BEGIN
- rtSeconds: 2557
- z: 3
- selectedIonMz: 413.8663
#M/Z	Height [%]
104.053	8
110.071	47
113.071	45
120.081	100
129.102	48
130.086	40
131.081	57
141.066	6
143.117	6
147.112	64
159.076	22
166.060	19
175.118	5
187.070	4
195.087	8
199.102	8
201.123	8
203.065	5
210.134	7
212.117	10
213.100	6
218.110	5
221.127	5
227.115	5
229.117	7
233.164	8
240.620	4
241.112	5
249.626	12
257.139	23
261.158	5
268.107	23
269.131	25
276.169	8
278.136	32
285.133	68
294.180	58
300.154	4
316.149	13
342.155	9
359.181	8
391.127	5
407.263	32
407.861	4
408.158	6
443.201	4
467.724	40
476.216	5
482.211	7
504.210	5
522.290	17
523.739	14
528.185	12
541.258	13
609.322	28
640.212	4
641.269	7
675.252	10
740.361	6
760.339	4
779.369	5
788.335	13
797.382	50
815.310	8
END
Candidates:
* GTFHGMSDLFK 0.99
Mods: none
Theoretical neutral mass: 1238.5754 Da
Share of listed intensity explained: 73%
Bond coverage: 9 of 10
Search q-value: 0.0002
Source protein: Guanylate cyclase (LOC116296150, A0A6P8HXB2)
Residues: 163-173
Neutral mass: 1238.577 Da
Order taken from the database: G1-T2
Peak labels:
147.11 → y1
294.18 → y2
407.26 → y3
522.29 → y4
609.32 → y5
740.36 → y6
797.38 → y7
467.72 → y8++
541.26 → y9++
159.08 → b2
443.20 → b4
129.10 → y1-H2O
130.09 → y1-NH3
276.17 → y2-H2O
779.37 → y7-H2O
141.07 → b2-H2O
213.10 → b4-H2O++
482.21 → b5-H2O
815.31 → b8-H2O
408.16 → b8-H2O++
131.08 → a2
407.86 → precursor-H2O+++
195.09 → internal HG
201.12 → internal DL-CO
203.07 → internal SD
229.12 → internal DL
233.16 → internal LF-CO
257.14 → internal FH-CO
261.16 → internal LF
285.13 → internal FH
316.15 → internal SDL
342.16 → internal FHG
391.13 → internal GMSD
104.05 → imm(M)
110.07 → imm(H)
120.08 → imm(F)

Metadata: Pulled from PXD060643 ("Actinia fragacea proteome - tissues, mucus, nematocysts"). Sample from Actinia fragacea. Experimental condition: extract: SDT buffer protein extract, trypsin digest. The digestion used trypsin. The instrument in this experiment was Q Exactive HF.